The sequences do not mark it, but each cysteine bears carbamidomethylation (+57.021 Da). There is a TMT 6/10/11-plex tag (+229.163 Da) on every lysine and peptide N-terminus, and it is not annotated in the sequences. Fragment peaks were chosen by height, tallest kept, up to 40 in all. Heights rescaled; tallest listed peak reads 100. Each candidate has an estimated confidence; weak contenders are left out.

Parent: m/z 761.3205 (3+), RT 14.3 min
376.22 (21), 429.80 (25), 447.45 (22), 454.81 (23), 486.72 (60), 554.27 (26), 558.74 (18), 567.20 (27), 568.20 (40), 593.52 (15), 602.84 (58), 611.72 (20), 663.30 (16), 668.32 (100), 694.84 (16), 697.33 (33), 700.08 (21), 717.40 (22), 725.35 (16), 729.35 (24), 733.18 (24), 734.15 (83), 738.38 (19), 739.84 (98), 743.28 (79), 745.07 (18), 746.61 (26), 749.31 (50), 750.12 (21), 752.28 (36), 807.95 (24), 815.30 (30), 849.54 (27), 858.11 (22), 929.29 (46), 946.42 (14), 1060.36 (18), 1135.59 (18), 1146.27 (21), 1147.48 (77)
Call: GGHM(ox)DDGGYSMNFTMSSSR
Confidence in the match: almost certain, 99%
Modified residues: oxidation on M4 | Elemental formula: C89[13C]4H141N26[15N]O34S3 | Precursor mass error: -0.2 ppm | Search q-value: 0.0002 | From protein: RNA-binding motif protein, X chromosome (Rbmx, Q9WV02) | Residues whose order the peaks leave open: G1-D5, M15-R19
Ions assigned:
376.22 21 ?
429.80 25 b6^2
447.45 22 ?
454.81 23 ?
486.72 60 b8^2
554.27 26 ?
558.74 18 ?
567.20 27 y5
568.20 40 b9^2
593.52 15 ?
602.84 58 b10-H2O^2
611.72 20 b10^2
663.30 16 ?
668.32 100 y6
694.84 16 ?
697.33 33 ?
700.08 21 ?
717.40 22 ?
725.35 16 b12-H2O^2 or b5-H2O
729.35 24 ?
733.18 24 ?
734.15 83 b12^2
738.38 19 ?
739.84 98 ?
743.28 79 b5
745.07 18 ?
746.61 26 ?
749.31 50 ?
750.12 21 ?
752.28 36 ?
807.95 24 b13^2
815.30 30 y7
849.54 27 b14-H2O^2
858.11 22 ?
929.29 46 y8
946.42 14 ?
1060.36 18 y9
1135.59 18 ?
1146.27 21 ?
1147.48 77 y10

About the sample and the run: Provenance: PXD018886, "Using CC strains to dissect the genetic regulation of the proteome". Taxon: Mus musculus. Liver lysed in urea/EPPS, reduced, alkylated, Lys-C/trypsin digested, TMT11plex labelled with pooled reference channel, basic pH reversed-phase fractionation (12 of 24 fractions), nanoLC on Accucore C18, Orbitrap Fusion Lumos SPS-MS3. Recorded for this sample: material: liver; strain: Collaborative Cross inbred strains (mixed); mixed: 10 Collaborative Cross mice of both sexes plus pooled reference channel. Proteolysis: trypsin. Instrument: Orbitrap Fusion Lumos, CID. Fragments were measured at unit resolution, so match them within 0.5 m/z.